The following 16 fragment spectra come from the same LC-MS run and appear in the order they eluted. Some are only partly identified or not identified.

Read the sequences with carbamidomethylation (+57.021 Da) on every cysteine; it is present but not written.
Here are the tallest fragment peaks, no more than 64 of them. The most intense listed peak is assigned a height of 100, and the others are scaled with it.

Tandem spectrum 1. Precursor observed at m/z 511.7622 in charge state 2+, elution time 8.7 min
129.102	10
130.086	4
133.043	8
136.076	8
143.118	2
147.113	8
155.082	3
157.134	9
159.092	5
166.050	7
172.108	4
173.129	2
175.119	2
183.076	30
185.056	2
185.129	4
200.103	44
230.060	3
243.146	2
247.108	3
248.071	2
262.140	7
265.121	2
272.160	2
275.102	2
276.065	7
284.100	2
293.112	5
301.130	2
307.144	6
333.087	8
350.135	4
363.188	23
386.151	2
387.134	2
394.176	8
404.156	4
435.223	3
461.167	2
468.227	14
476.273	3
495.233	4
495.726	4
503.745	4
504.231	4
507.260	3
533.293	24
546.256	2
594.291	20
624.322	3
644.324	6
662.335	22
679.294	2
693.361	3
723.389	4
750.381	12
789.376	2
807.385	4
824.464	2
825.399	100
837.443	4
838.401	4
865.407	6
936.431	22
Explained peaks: nothing assigned
Proposed peptides: no reliable match
Measured neutral mass: 1021.510 Da
Part of the spectrum fits: AQYEGITDK (2+, m/z 512.75): y1 (147.113), b2 (200.103), y2 (262.140), y3 (363.188), y4 (476.273), y5 (533.293), y6 (662.335), y7 (825.399)

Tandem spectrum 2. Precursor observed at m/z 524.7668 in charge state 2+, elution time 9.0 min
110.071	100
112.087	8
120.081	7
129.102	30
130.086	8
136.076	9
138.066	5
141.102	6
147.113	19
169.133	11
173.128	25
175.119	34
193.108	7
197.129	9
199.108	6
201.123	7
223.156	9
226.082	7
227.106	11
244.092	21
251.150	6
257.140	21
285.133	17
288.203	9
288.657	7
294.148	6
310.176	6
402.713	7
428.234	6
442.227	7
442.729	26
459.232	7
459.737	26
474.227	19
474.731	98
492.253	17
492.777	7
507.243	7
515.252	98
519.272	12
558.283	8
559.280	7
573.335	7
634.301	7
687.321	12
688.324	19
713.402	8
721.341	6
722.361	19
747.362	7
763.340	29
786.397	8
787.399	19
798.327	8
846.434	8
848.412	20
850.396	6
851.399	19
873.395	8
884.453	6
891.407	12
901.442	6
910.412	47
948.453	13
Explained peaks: nothing assigned
Proposed peptides: none found
Measured neutral mass: 1047.519 Da

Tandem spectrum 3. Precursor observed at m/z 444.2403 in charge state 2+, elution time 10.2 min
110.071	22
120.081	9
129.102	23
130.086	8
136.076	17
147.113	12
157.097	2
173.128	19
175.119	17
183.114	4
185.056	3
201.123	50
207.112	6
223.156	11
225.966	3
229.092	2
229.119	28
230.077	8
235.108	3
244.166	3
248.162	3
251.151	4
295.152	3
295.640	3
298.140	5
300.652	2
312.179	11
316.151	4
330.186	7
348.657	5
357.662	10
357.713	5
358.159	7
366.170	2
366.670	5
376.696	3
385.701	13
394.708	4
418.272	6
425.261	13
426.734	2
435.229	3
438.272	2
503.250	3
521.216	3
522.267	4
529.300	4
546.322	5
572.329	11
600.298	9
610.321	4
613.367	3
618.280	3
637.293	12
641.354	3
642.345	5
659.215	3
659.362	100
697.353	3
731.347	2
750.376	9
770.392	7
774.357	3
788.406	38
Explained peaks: imm H (110.071), imm F (120.081), y1 (175.119), a2 (201.123), internal SF-CO (207.112), internal IH-CO (223.156), b2 (229.119), internal SF (235.108), internal IH (251.151), y2-NH3 (295.152), b3-H2O (298.140), y2 (312.179), b3 (316.151), y5(2+) (330.186), y6-H2O(2+) (385.701), y6(2+) (394.708), y3 (425.261), y4 (572.329), y5-H2O (641.354), y5 (659.362), y6-H2O (770.392), y6 (788.406)
Proposed peptides:
#1 VESFIHR, 90%
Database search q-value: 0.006 | Measured neutral mass: 886.466 Da

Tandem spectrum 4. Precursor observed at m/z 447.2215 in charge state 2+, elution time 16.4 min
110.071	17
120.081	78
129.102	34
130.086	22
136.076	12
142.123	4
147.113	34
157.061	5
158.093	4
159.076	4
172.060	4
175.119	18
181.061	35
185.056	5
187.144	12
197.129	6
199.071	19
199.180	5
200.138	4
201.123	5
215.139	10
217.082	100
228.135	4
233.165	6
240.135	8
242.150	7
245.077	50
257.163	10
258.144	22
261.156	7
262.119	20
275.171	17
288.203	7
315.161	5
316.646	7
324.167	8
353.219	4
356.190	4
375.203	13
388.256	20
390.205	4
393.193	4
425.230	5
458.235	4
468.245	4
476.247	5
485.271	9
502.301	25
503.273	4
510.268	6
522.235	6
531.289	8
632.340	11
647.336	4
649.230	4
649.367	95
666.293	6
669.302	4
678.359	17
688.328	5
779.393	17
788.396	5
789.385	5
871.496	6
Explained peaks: imm F (120.081), y1-H2O (129.102), y1-NH3 (130.086), y1 (147.113), internal NL-CO (200.138), a2 (217.082), internal NL (228.135), internal LQ (242.150), b2 (245.077), y2-H2O (257.163), y2-NH3 (258.144), internal FN (262.119), y2 (275.171), internal NLQ (356.190), internal FNL (375.203), y3 (388.256), y4-NH3 (485.271), y4 (502.301), y5-NH3 (632.340), y5 (649.367)
Proposed peptides:
#1 DEFNLQK, 90%
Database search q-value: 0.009 | Measured neutral mass: 892.428 Da

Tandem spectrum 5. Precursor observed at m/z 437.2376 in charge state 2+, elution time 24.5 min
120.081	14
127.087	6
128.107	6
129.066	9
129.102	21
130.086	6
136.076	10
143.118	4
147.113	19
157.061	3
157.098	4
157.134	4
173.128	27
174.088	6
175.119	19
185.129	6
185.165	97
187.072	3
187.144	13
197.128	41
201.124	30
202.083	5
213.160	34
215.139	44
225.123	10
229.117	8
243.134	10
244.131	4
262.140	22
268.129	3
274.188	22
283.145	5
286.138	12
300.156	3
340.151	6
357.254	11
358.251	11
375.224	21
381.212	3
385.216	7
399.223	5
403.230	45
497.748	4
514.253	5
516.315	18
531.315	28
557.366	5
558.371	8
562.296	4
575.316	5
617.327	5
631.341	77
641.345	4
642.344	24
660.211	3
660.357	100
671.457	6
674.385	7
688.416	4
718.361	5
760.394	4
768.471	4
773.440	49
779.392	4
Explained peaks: y1 (175.119), a2 (215.139), b2-H2O (225.123), b2 (243.134), y2 (274.188), b3-H2O (340.151), y3-H2O (385.216), y3 (403.230), y4 (516.315), y5 (631.341)
Proposed peptides:
#1 EIDIEVR, 85%
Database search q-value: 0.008 | Measured neutral mass: 872.461 Da
Probable co-eluting peptide: VLEGVLDK (2+, m/z 436.76): y1 (147.113), b2 (213.160), y2 (262.140), y3 (375.224), b4 (399.223), y5 (531.315), y6 (660.357), y7 (773.440)

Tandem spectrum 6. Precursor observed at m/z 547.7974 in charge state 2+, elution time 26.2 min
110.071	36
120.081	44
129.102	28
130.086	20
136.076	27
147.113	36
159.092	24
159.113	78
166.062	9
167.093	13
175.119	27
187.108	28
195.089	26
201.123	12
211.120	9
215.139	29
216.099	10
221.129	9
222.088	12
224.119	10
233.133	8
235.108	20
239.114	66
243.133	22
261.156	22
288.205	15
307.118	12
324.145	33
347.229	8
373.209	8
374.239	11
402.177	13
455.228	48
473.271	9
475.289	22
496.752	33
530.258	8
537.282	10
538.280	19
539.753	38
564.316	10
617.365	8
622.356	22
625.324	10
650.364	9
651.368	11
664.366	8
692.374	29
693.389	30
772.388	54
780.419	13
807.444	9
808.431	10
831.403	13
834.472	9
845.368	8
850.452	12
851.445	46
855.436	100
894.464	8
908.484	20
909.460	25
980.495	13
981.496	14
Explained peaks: imm Y (136.076), y1 (175.119), b2 (201.123), y5 (617.365), y6 (780.419), y7 (894.464), y8 (981.496)
Proposed peptides:
#1 LSNYLETVR, 80%
Measured neutral mass: 1093.580 Da

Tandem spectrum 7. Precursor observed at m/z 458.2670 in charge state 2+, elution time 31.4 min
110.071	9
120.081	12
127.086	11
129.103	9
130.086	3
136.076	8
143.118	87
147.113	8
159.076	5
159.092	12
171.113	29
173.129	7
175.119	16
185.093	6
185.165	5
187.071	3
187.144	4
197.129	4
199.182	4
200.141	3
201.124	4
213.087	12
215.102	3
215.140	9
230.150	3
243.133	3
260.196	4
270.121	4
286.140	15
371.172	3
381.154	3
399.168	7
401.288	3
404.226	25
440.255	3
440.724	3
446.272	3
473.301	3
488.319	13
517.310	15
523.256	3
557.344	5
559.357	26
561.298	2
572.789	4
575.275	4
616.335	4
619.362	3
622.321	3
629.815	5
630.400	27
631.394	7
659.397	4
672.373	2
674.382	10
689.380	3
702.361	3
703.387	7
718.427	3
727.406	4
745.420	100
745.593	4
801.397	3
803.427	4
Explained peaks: a2 (143.118), internal AS (159.076), b2 (171.113), internal SL-CO (173.129), y1 (175.119), internal DA (187.071), internal SL (201.124), internal VD (215.102), b3 (286.140), y3 (401.288), y4 (488.319), y5 (559.357), y6 (630.400), y7-H2O (727.406), y7 (745.420)
Proposed peptides:
#1 AVDAASLLR, 95%
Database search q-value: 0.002 | Measured neutral mass: 914.519 Da

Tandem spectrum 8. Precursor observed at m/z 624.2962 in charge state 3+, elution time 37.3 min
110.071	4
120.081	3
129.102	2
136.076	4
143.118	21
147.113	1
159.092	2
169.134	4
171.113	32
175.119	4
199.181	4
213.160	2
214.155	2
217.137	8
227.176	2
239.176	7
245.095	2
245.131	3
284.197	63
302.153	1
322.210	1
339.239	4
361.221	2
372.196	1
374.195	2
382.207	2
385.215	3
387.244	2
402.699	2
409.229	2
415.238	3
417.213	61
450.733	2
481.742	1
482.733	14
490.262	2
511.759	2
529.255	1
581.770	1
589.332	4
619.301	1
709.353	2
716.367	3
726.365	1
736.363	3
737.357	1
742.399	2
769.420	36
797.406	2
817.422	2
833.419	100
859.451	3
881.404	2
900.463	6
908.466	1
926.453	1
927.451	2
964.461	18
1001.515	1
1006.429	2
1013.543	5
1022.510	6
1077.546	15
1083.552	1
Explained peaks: nothing assigned
Proposed peptides: unassigned
Measured neutral mass: 1869.867 Da
Part of the spectrum fits: AVLMPM(ox)VESVR (2+, m/z 624.33): b2 (171.113), y1 (175.119), b3 (284.197), y3 (361.221), b4 (415.238), y4 (490.262), y5 (589.332), y6 (736.363), y7 (833.419), y8 (964.461), y9 (1077.546)

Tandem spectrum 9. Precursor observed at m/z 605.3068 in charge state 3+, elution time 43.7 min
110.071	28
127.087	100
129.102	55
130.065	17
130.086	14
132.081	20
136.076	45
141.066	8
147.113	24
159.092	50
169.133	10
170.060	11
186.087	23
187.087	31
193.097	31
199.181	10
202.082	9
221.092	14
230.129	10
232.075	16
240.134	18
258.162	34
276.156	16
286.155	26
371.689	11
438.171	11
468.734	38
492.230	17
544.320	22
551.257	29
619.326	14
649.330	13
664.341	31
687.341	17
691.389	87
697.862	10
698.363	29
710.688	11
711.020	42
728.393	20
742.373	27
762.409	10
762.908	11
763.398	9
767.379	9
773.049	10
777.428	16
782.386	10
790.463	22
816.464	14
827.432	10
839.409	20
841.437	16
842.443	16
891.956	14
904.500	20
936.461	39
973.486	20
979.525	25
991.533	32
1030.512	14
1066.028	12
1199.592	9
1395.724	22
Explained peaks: nothing assigned
Proposed peptides: unidentified
Measured neutral mass: 1812.899 Da

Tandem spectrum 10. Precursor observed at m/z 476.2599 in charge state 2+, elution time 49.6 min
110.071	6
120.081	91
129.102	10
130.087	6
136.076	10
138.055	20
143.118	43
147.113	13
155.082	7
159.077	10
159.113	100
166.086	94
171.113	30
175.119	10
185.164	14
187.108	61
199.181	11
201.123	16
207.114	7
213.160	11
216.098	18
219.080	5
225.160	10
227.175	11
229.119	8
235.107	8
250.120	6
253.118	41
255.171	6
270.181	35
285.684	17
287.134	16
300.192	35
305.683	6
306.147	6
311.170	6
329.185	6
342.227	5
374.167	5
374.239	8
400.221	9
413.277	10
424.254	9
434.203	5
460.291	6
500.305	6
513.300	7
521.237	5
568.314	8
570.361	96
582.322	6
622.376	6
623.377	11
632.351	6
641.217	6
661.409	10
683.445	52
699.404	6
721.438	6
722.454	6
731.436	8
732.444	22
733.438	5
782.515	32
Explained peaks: nothing assigned
Proposed peptides: no reliable match
Measured neutral mass: 950.505 Da
Part of the spectrum fits: GLVLPVGGIK (2+, m/z 476.81): y1 (147.113), b2 (171.113), b3 (270.181), y4 (374.239), y6 (570.361), y7 (683.445), y8 (782.515)

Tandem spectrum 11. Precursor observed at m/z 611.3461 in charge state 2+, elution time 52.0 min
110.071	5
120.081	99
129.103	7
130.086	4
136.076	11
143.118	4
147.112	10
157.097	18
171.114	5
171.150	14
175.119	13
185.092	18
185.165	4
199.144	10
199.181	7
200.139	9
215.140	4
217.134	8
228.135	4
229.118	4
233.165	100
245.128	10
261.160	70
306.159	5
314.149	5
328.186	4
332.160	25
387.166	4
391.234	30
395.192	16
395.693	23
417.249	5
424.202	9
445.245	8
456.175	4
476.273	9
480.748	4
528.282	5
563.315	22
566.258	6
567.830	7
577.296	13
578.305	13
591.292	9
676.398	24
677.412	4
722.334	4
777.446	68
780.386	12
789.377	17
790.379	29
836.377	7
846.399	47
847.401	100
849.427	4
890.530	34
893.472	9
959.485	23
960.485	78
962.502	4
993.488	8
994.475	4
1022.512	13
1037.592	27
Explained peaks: nothing assigned
Proposed peptides: unknown
Measured neutral mass: 1220.678 Da

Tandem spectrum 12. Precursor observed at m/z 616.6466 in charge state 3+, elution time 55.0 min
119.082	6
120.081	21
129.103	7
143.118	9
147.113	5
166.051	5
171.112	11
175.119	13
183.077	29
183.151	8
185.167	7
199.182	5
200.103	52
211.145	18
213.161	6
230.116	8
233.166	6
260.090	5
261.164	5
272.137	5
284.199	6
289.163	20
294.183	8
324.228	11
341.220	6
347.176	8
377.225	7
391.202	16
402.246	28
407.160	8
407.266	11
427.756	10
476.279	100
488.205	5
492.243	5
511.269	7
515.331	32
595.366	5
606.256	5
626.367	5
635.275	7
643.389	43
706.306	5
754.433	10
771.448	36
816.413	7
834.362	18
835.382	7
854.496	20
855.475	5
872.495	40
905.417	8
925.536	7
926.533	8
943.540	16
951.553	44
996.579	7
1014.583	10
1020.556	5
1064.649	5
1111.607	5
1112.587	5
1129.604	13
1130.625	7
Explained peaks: nothing assigned
Proposed peptides: unidentified
Measured neutral mass: 1846.918 Da

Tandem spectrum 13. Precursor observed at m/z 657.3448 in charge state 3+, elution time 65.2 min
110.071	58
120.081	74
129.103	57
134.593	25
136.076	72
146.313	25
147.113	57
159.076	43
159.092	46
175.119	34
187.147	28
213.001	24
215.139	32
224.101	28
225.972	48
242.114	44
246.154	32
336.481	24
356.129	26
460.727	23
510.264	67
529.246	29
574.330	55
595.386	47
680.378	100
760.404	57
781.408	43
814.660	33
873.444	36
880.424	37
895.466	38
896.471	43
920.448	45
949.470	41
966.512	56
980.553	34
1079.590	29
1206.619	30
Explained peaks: imm F (120.081), b2 (159.076), y1 (175.119), b3-H2O (242.114), y4 (510.264), y6 (680.378), y7 (781.408), b10-H2O (873.444), y8 (895.466), y8 13C (896.471), y9-NH3 (949.470), y9 (966.512), y10 (1079.590)
Proposed peptides:
#1 ASTLSSAVSSLANTGISFTR, 90%
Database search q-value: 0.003 | Measured neutral mass: 1969.013 Da

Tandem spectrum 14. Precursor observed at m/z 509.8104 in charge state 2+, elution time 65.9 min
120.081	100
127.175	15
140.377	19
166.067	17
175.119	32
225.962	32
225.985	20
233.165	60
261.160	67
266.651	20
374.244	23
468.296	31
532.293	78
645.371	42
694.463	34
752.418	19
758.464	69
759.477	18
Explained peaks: nothing assigned
Proposed peptides: no peptide assigned
Measured neutral mass: 1017.606 Da

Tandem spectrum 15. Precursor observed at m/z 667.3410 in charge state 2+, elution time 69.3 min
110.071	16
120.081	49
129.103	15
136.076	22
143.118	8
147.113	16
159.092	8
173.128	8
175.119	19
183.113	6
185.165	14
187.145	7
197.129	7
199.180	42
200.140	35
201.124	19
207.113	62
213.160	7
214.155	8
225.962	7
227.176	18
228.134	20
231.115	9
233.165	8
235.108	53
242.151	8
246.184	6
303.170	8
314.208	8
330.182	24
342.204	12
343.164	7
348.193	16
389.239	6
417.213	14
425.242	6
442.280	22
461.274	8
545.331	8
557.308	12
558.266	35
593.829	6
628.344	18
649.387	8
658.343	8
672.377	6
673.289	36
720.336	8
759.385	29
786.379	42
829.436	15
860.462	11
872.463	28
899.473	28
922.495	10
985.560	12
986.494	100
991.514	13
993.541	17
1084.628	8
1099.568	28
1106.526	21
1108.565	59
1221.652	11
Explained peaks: imm F (120.081), imm Y (136.076), internal IS-CO (173.128), y1 (175.119), internal IS-H2O (183.113), internal IS (201.124), a2 (207.113), b2 (235.108), internal ISL (314.208), b3-H2O (330.182), b3 (348.193), b4-H2O (417.213), internal FISL (461.274), y4 (558.266), precursor-H2O(2+) (658.343), y5 (673.289), y6 (786.379), y7 (899.473), y8 (986.494), y9 (1099.568)
Proposed peptides:
#1 SFISLLDGYYR, 98%
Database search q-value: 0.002 | Measured neutral mass: 1332.667 Da
Probable co-eluting peptide: ILDACLFILEK (2+, m/z 667.87): y1 (147.113), b2 (227.176), b3 (342.204), y3 (389.239), y8 (993.541), y9 (1108.565), y10 (1221.652)

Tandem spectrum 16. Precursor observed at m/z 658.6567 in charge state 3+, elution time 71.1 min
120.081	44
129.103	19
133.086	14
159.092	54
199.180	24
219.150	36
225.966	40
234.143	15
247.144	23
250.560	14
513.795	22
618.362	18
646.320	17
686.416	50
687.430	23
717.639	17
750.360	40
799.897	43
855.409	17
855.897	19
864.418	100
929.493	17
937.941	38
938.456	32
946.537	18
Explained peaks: nothing assigned
Proposed peptides: not identified
Measured neutral mass: 1972.948 Da

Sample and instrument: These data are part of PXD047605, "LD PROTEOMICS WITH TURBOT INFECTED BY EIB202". Sample from Scophthalmus maximus. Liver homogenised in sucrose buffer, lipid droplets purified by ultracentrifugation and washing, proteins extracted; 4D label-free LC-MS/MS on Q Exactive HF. Recorded for this sample: material: liver lipid droplets; time: 48 hours post-injection; treatment: PBS injection (control). Proteolytic enzyme: trypsin. For these measurements the instrument was Q Exactive HF and fragmentation was done by HCD.